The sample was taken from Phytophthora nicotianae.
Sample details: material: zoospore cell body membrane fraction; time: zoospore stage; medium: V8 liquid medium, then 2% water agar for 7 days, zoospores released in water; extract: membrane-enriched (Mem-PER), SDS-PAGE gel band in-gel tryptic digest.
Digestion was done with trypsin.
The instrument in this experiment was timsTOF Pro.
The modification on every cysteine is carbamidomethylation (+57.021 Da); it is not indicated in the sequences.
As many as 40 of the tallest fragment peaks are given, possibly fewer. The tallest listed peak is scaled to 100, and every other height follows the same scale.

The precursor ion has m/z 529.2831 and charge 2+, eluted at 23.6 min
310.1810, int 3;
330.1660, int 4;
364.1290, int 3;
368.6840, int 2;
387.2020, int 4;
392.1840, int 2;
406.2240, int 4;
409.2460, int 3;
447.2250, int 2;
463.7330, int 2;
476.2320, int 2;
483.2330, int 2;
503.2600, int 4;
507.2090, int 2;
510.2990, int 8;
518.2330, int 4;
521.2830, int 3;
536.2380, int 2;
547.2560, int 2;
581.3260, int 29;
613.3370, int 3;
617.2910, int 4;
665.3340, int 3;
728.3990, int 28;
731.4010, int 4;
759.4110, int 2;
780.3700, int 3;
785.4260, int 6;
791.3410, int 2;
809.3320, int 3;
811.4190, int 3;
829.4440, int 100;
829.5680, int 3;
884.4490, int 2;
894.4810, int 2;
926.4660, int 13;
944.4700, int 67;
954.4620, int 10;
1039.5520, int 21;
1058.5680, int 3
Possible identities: {"LDTFATVYK": "very strong, 99%"}
Precursor error: +2.3 ppm; Matched intensity: 71%; Backbone bonds with an ion: 7 of 8; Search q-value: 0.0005; From protein: 40S ribosomal protein S7 (AM587_10006718, W2G5W2); Protein positions: 167-175; Species: Phytophthora nicotianae; Precursor neutral mass: 1056.552 Da; Order taken from the database: Y8-K9
Ion assignments:
310.1810 → y2
330.1660 → b3
406.2240 → y7-H2O++
409.2460 → y3
463.7330 → y8-H2O++
510.2990 → y4
581.3260 → y5
728.3990 → y6
829.4440 → y7
926.4660 → y8-H2O
944.4700 → y8